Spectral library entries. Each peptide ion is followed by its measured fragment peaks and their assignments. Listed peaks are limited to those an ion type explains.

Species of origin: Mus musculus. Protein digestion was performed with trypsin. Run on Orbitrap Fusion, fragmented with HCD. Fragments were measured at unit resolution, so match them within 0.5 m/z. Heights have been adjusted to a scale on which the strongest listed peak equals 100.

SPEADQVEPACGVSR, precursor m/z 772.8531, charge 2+
157.14 18 a2 or y1-H2O
175.14 14 y1
185.14 25 b2
314.21 34 b3
385.24 20 b4
500.28 26 b5
628.33 21 b6
689.41 100 y7
690.43 25 y7 isotope
729.50 23 y14^2
818.45 85 y8
819.47 26 y8 isotope
856.46 12 b8
917.50 54 y9
918.48 22 y9 isotope
1028.62 16 y10-NH3
1045.59 32 y10
1046.60 15 y10 isotope
1160.57 42 y11
1161.57 19 y11 isotope
1231.61 31 y12
1232.60 16 y12 isotope
1360.73 12 y13
Probability correct: 0.99

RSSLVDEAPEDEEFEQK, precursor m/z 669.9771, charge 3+
129.16 34 a1 or y1-H2O
147.11 16 y1
227.14 17 b2-NH3
244.19 16 b2
272.19 23 b5^2
387.18 12 y3-NH3
444.25 14 b4
543.32 21 b5
575.94 100 y9^2
658.40 41 b6
663.29 29 y5-NH3
729.32 13 b13^2
787.42 63 b7
788.34 28 b7 isotope
830.45 20 y14-H2O^2 or a8
858.44 69 b8
859.48 36 b8 isotope
924.49 28 y7
925.55 17 y7 isotope
1053.45 17 y8
1150.50 51 y9
1151.50 29 y9 isotope
Probability correct: 0.99